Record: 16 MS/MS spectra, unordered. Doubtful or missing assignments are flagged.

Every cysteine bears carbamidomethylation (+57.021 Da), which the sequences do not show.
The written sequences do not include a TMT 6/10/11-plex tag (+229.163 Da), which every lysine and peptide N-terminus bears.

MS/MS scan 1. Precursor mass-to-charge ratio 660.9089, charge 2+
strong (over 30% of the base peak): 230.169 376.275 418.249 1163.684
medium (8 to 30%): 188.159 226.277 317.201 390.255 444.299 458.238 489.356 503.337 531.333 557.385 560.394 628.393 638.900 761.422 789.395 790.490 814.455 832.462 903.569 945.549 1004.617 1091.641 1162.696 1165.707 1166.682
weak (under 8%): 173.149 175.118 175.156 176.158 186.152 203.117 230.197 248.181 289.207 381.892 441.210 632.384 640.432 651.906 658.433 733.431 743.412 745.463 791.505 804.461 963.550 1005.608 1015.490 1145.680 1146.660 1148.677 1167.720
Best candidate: STIETALK [near certain, 99%]
Modifications: only the fixed ones
Protein match: Translational activator of cytochrome c oxidase 1 (TACO1, Q9BSH4)
Peaks accounted for: cleaved tag at 230.169 | a1 at 289.207 | b1 at 317.201 | y1 at 376.275 | a2 at 390.255 | b2 at 418.249 | y2 at 489.356 | a3 at 503.337 | b3 at 531.333 | y3 at 560.394 | p-H2O(2+) at 651.906 | a5 at 733.431 | b5-H2O at 743.412 | b5 at 761.422 | y5 at 790.490 | a6 at 804.461 | b6-H2O at 814.455 | b6 at 832.462 | y6 at 903.569 | b7 at 945.549 | y7 at 1004.617

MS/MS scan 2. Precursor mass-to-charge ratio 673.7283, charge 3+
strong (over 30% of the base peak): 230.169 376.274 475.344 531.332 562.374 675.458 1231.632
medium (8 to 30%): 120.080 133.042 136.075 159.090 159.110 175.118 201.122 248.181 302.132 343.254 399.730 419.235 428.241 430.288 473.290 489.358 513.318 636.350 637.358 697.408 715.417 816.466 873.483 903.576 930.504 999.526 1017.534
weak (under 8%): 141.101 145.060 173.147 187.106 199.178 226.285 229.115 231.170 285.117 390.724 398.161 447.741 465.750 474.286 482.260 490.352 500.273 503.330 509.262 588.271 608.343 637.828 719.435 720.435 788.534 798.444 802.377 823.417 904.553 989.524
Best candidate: LSTPSTGGSVDIISVK [near certain, 99%]
Modifications: only the fixed ones
Protein match: Nucleosome-remodeling factor subunit BPTF (BPTF, Q12830)
Peaks accounted for: internal GS at 145.060 | internal SV at 187.106 | internal IS at 201.122 | internal DI at 229.115 | cleaved tag at 230.169 | internal SVD at 302.132 | b1 at 343.254 | y1 at 376.274 | b2 at 430.288 | y2 at 475.344 | a3 at 503.330 | b3-H2O at 513.318 | b3 at 531.332 | y3 at 562.374 | y4 at 675.458 | b5-H2O at 697.408 | b5 at 715.417 | y5 at 788.534 | b6-H2O at 798.444 | b6 at 816.466 | b7 at 873.483 | y6 at 903.576 | b8 at 930.504 | b9-H2O at 999.526 | b9 at 1017.534 | b11 at 1231.632

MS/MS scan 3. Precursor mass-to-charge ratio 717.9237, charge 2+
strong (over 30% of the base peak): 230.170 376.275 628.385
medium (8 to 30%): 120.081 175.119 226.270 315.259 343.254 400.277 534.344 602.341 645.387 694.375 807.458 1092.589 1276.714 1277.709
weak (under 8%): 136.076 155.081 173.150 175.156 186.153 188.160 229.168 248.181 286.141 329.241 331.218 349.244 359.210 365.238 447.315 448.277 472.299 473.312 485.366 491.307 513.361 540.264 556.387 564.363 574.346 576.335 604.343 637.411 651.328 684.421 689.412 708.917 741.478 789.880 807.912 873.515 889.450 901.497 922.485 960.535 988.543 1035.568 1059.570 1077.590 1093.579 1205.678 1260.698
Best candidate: LGLDICSAK [near certain, 99%]
Modifications: only the fixed ones
Protein match: Trans-3-hydroxy-L-proline dehydratase (L3HYPDH, Q96EM0)
Peaks accounted for: cleaved tag at 230.170 | internal GLD at 286.141 | a1 at 315.259 | b1 at 343.254 | y1 at 376.275 | b2 at 400.277 | y2 at 447.315 | a3 at 485.366 | b3 at 513.361 | y3 at 534.344 | b4 at 628.385 | y4 at 694.375 | p-H2O(2+) at 708.917 | b5 at 741.478 | y5 at 807.458 | b6 at 901.497 | y6 at 922.485 | a7 at 960.535 | b7 at 988.543 | y7 at 1035.568 | b8 at 1059.570 | y8 at 1092.589

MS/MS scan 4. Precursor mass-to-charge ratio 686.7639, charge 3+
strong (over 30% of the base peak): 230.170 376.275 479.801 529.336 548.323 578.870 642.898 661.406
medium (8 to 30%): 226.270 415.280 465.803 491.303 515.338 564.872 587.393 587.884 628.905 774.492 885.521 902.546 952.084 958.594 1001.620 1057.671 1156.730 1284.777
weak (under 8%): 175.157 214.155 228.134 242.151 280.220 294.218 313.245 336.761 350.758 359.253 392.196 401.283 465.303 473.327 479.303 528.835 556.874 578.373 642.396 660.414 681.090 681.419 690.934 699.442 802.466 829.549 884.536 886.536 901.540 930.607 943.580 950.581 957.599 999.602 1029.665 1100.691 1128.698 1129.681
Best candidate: KLEEVVQILGDK [near certain, 99%]
Modifications: only the fixed ones
Protein match: Inosine triphosphate pyrophosphatase (ITPA, Q9BY32)
Peaks accounted for: internal QI-CO at 214.155 | internal VQ at 228.134 | cleaved tag at 230.170 | internal QI at 242.151 | b1(2+) at 294.218 | b2(2+) at 350.758 | y1-NH3 at 359.253 | y1 at 376.275 | b3(2+) at 415.280 | b4(2+) at 479.801 | y2 at 491.303 | b5(2+) at 529.336 | y3 at 548.323 | b6(2+) at 578.870 | b7(2+) at 642.898 | y4 at 661.406 | p-NH3(3+) at 681.090 | p-NH3(3+) iso1 at 681.419 | b8-NH3(2+) at 690.934 | b8(2+) at 699.442 | y5 at 774.492 | b3 at 829.549 | y6-H2O at 884.536 | y6-NH3 at 885.521 | y6 at 902.546 | b4 at 958.594 | y7 at 1001.620 | a5 at 1029.665 | b5 at 1057.671 | y8 at 1100.691 | b6 at 1156.730 | b7 at 1284.777

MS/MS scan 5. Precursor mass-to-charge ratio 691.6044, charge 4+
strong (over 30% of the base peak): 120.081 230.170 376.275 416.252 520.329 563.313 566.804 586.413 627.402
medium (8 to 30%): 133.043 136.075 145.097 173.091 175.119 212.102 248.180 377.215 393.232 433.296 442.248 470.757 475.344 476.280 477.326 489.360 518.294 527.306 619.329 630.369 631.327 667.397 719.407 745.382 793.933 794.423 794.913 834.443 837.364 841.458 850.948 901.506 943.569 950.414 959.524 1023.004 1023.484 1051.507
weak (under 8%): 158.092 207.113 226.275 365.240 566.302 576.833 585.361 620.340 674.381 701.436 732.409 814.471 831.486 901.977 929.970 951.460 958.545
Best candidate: YPECGNLLLRPSGDGADGVSVTTR [near certain, 99%]
Modifications: only the fixed ones
Protein match: Signal-transducing adaptor protein 2 (STAP2, Q9UGK3)
Peaks accounted for: immonium C(cam) at 133.043 | immonium Y at 136.075 | y1-NH3 at 158.092 | y1 at 175.119 | cleaved tag at 230.170 | a1 at 365.240 | y3 at 377.215 | b1 at 393.232 | y4 at 476.280 | y5 at 563.313 | b3 at 619.329 | y7 at 719.407 | y8 at 834.443 | y17(2+) at 850.948 | b15(2+) at 929.970 | b6 at 950.414 | b17(2+) at 1023.004 | b18(2+) at 1051.507

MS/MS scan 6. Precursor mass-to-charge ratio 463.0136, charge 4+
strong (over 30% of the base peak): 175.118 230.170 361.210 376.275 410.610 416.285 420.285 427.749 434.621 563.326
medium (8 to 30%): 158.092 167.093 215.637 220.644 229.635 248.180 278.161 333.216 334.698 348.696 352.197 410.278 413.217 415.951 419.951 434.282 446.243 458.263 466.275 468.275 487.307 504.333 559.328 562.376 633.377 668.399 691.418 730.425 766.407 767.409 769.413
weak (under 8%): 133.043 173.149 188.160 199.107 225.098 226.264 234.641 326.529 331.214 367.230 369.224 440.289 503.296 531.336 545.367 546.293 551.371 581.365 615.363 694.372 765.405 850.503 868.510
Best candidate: THLSLSHNPEQK [near certain, 99%]
Modifications: only the fixed ones
Protein match: C-1-tetrahydrofolate synthase, cytoplasmic (MTHFD1, P11586)
Peaks accounted for: cleaved tag at 230.170 | b2(2+) at 234.641 | b1 at 331.214 | b4(2+) at 334.698 | y1 at 376.275 | a2 at 440.289 | b2 at 468.275 | y2-NH3 at 487.307 | b7(2+) at 503.296 | y2 at 504.333 | b3 at 581.365 | y3-H2O at 615.363 | y3 at 633.377 | b4 at 668.399 | y4 at 730.425 | b6-H2O at 850.503 | b6 at 868.510

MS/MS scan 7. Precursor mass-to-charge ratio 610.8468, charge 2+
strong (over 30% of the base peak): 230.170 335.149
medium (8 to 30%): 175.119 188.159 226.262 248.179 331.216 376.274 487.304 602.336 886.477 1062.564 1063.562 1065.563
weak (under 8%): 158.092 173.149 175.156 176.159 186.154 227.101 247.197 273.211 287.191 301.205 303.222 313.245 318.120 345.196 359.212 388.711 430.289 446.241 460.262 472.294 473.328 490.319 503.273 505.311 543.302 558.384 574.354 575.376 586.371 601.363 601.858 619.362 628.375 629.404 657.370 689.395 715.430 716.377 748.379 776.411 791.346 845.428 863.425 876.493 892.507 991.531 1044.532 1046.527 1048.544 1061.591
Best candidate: DTGVNEK [near certain, 99%]
Modifications: only the fixed ones
Protein match: Pericentriolar material 1 protein (PCM1, Q15154)
Peaks accounted for: cleaved tag at 230.170 | b1 at 345.196 | y1 at 376.274 | b2 at 446.241 | y2-H2O at 487.304 | b3 at 503.273 | y2 at 505.311 | b4 at 602.336 | y3 at 619.362 | b5 at 716.377 | b6 at 845.428 | y6 at 876.493

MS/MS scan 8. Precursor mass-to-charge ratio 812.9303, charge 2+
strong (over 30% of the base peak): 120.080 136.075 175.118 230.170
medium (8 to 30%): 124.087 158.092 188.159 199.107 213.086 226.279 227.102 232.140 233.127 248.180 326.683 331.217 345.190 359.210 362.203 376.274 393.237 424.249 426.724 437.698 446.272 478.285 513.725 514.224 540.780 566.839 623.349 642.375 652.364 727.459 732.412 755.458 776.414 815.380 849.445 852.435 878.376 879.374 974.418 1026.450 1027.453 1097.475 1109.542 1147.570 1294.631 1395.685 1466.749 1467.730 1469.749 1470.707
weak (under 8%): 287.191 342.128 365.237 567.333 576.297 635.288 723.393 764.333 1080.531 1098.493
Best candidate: TFPSNPESFITR [very likely, 90%]
Modifications: only the fixed ones
Protein match: Nuclear receptor coactivator 3 (NCOA3, Q9Y6Q9)
Peaks accounted for: immonium F at 120.080 | y1-NH3 at 158.092 | y1 at 175.118 | cleaved tag at 230.170 | b1 at 331.217 | internal FIT at 362.203 | b2 at 478.285 | y5 at 623.349 | b5 at 776.414 | y7 at 849.445 | y10 at 1147.570 | y11 at 1294.631

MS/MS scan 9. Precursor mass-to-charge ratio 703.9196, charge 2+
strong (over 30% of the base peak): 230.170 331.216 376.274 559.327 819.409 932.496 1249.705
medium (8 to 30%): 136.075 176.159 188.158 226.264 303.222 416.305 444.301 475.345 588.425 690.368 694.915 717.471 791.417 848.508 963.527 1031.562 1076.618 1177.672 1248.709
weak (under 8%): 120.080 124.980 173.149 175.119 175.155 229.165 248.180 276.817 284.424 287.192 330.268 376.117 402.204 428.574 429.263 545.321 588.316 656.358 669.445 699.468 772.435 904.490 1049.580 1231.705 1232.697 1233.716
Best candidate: TIDMELVK [near certain, 99%]
Modifications: only the fixed ones
Protein match: Transforming growth factor beta-1 proprotein (TGFB1, P01137)
Peaks accounted for: cleaved tag at 230.170 | a1 at 303.222 | b1 at 331.216 | internal DME at 376.117 | y1 at 376.274 | a2 at 416.305 | b2 at 444.301 | y2 at 475.345 | b3 at 559.327 | y3 at 588.425 | b4 at 690.368 | p-H2O(2+) at 694.915 | y4 at 717.471 | a5 at 791.417 | b5 at 819.409 | y5 at 848.508 | b6 at 932.496 | y6 at 963.527 | b7 at 1031.562 | y7 at 1076.618

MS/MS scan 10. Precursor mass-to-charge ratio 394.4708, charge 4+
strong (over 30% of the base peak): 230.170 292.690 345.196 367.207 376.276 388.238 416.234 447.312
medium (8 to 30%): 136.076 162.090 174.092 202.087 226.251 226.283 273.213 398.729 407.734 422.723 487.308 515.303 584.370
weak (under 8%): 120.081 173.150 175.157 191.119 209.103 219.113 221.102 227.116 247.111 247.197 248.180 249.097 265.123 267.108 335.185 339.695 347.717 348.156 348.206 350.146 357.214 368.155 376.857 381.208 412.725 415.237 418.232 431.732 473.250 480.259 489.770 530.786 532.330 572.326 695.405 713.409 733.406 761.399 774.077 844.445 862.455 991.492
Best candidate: GSLPEQPCTK [toss-up, 55%]; something unlisted [toss-up, 45%]
Peaks accounted for: cleaved tag at 230.170 | y1 at 376.276 | y5-H2O(2+) at 422.723 | y5(2+) at 431.732 | b3 at 487.308 | b4 at 584.370 | b5-H2O at 695.405 | b5 at 713.409 | y5-H2O at 844.445 | y5 at 862.455 | y6 at 991.492

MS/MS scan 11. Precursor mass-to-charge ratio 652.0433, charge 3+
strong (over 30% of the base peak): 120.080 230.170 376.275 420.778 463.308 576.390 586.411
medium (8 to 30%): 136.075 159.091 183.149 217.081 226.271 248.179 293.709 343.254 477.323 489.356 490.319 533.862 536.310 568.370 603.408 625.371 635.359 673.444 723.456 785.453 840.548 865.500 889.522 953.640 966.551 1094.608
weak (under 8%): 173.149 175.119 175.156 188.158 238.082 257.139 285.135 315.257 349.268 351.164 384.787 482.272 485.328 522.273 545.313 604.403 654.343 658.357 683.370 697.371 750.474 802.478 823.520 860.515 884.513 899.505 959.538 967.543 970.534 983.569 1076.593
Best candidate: IFLFDTQHFISK [near certain, 99%]
Modifications: only the fixed ones
Protein match: HEAT repeat-containing protein 1 (HEATR1, Q9H583)
Peaks accounted for: immonium F at 120.080 | cleaved tag at 230.170 | a1 at 315.257 | b1 at 343.254 | y1 at 376.275 | y2 at 463.308 | b2 at 490.319 | y7-H2O(2+) at 536.310 | y7(2+) at 545.313 | y3 at 576.390 | b3 at 603.408 | y4 at 723.456 | b4 at 750.474 | y5 at 860.515 | b5 at 865.500 | b6 at 966.551 | b7-H2O at 1076.593 | b7 at 1094.608

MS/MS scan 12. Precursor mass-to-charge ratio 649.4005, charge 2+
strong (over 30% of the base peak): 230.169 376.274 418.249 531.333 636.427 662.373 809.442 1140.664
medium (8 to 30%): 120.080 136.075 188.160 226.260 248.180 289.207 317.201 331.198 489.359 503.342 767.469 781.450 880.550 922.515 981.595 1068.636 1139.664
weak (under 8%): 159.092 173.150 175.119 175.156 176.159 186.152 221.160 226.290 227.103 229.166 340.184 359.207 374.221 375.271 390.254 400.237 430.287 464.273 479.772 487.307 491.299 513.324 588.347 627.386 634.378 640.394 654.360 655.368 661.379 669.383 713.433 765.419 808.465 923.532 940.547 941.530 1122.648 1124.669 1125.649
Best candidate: STLMFLK [near certain, 99%]
Modifications: only the fixed ones
Protein match: Protein N-terminal asparagine amidohydrolase (NTAN1, Q96AB6)
Peaks accounted for: immonium F at 120.080 | cleaved tag at 230.169 | a1 at 289.207 | b1 at 317.201 | y1 at 376.274 | a2 at 390.254 | b2-H2O at 400.237 | b2 at 418.249 | y2 at 489.359 | y6(2+) at 491.299 | a3 at 503.342 | b3-H2O at 513.324 | b3 at 531.333 | a4 at 634.378 | y3 at 636.427 | p-H2O(2+) at 640.394 | b4 at 662.373 | y4 at 767.469 | a5 at 781.450 | b5 at 809.442 | y5 at 880.550 | y6 at 981.595

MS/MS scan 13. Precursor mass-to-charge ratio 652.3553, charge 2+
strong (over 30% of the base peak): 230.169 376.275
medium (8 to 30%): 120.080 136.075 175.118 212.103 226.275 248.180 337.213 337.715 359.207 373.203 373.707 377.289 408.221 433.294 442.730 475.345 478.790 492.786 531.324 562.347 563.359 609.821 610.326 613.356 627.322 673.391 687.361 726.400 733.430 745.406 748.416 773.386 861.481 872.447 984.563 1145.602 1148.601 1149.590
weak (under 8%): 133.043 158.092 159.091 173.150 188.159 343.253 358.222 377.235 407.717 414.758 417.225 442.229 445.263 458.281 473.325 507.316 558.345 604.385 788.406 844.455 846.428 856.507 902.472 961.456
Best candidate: LDAEDVIGSR [very likely, 90%]
Modifications: only the fixed ones
Protein match: Proliferation marker protein Ki-67 (MKI67, P46013)
Peaks accounted for: y1-NH3 at 158.092 | y1 at 175.118 | cleaved tag at 230.169 | b1 at 343.253 | b2 at 458.281 | y5 at 531.324 | b5 at 773.386 | a6 at 844.455 | y8 at 846.428 | b6 at 872.447 | y9 at 961.456

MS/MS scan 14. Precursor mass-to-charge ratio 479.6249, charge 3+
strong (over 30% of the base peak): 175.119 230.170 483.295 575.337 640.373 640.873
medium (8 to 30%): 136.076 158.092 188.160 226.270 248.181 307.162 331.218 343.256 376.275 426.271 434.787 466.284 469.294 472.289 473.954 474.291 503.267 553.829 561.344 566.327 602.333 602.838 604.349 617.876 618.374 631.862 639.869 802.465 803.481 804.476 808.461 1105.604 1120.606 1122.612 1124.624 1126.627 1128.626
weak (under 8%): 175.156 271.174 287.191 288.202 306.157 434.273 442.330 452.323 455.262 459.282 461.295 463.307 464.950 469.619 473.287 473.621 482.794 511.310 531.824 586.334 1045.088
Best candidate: TYKNPSLR [near certain, 99%]
Modifications: only the fixed ones
Protein match: Adenylyl cyclase-associated protein 2 (CAP2, P40123)
Peaks accounted for: immonium Y at 136.076 | y1-NH3 at 158.092 | y1 at 175.119 | cleaved tag at 230.170 | y2-NH3 at 271.174 | y2 at 288.202 | b1 at 331.218 | b3(2+) at 426.271 | y4-NH3 at 455.262 | a2 at 466.284 | y4 at 472.289 | p-H2O(3+) at 473.621 | p-NH3(3+) at 473.954 | b4-H2O(2+) at 474.291 | b4(2+) at 483.295 | b5(2+) at 531.824 | y7(2+) at 553.829 | b6-H2O(2+) at 566.327 | b6(2+) at 575.337 | y5 at 586.334

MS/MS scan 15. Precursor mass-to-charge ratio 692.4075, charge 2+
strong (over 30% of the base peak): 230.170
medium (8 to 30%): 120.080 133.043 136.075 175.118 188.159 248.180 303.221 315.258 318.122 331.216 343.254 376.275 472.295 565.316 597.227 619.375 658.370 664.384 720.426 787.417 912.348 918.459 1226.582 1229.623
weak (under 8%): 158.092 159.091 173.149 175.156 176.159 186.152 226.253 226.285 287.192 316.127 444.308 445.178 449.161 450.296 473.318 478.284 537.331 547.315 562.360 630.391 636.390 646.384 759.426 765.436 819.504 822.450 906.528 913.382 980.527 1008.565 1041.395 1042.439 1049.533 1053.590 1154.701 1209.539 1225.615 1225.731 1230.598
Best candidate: TFSVTGWK [near certain, 99%]
Modifications: only the fixed ones
Protein match: Kynurenine--oxoglutarate transaminase 3 (KYAT3, Q6YP21)
Peaks accounted for: immonium F at 120.080 | immonium W at 159.091 | cleaved tag at 230.170 | a1 at 303.221 | b1 at 331.216 | y1 at 376.275 | a2 at 450.296 | b2 at 478.284 | b3-H2O at 547.315 | y2 at 562.360 | b3 at 565.316 | y3 at 619.375 | a4 at 636.390 | b4-H2O at 646.384 | b4 at 664.384 | y4 at 720.426 | b5 at 765.436 | b6 at 822.450 | y6 at 906.528 | y7 at 1053.590

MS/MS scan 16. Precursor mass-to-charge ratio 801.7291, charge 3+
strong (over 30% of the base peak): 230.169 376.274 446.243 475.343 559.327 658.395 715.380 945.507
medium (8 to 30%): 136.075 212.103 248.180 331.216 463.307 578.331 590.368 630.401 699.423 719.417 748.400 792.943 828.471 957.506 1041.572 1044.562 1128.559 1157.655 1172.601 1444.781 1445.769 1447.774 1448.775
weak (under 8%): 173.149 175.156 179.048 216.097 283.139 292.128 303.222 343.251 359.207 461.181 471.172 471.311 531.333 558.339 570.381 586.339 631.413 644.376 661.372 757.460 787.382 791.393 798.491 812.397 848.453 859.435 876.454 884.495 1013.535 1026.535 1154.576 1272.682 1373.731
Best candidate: INEELESQYQQSM[Oxidation]DSK [near certain, 99%]
Modifications: oxidation on M13
Protein match: Small acidic protein (SMAP, O00193)
Peaks accounted for: immonium Y at 136.075 | cleaved tag at 230.169 | b1 at 343.251 | y1 at 376.274 | y2 at 463.307 | a3 at 558.339 | y3 at 578.331 | b3 at 586.339 | y4-CH4SO at 661.372 | b4 at 715.380 | y5-CH4SO at 748.400 | y5 at 812.397 | b5 at 828.471 | y6-CH4SO at 876.454 | b6 at 957.506 | b7-H2O at 1026.535 | b8-H2O at 1154.576 | b8 at 1172.601

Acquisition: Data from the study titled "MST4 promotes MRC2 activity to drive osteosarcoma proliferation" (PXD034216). This sample is of Homo sapiens origin. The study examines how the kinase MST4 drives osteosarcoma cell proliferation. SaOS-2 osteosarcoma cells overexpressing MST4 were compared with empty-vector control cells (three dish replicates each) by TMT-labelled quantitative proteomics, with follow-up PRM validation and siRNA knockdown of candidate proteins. Cell pellets lysed in SDT buffer, FASP trypsin digestion, TMT 6-plex labelling, high-pH reverse-phase fractionation, nanoLC C18 separation, Orbitrap data-dependent top10 HCD acquisition in positive mode. The sample: strain: SaOS-2; material: osteosarcoma cells; tmt mix: MST4 overexpression and empty vector control, three replicates each. Digested with trypsin. Spectra were acquired by HCD fragmentation; the instrument was Orbitrap Fusion.